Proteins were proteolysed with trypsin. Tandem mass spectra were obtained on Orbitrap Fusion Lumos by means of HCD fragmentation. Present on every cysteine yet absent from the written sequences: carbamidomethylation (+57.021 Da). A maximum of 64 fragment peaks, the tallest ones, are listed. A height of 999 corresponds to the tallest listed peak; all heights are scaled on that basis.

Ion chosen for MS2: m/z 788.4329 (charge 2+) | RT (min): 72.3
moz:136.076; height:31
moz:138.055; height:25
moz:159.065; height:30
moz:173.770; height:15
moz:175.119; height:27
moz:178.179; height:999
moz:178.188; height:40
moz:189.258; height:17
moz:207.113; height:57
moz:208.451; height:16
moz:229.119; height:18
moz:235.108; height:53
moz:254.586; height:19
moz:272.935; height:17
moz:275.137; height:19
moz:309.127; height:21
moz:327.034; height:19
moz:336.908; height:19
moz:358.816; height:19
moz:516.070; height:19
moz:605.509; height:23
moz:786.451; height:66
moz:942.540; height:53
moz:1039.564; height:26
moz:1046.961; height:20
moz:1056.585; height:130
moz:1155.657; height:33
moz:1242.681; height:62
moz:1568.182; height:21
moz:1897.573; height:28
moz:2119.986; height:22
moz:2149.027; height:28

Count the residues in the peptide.
15 residues in total.

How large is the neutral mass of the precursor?
In daltons, 1574.851, from (m/z − 1.00728) × 2.

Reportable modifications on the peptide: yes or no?
No, nothing to report.

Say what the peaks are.
175.119 → y1 +R
786.451 → y7
942.540 → y9 +GV
1056.585 → y10 +N
1155.657 → y11 +V
1242.681 → y12 +S
235.108 → b2 +AY
1039.564 → y10-NH3
207.113 → a2
136.076 → immonium Y

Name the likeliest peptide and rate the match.
#1 AYVSVNGVAQGILER | 99%

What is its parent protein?
Beta-galactosidase (GLB1, Q58D55, Bos taurus), residues 442 to 456.

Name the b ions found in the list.
b2.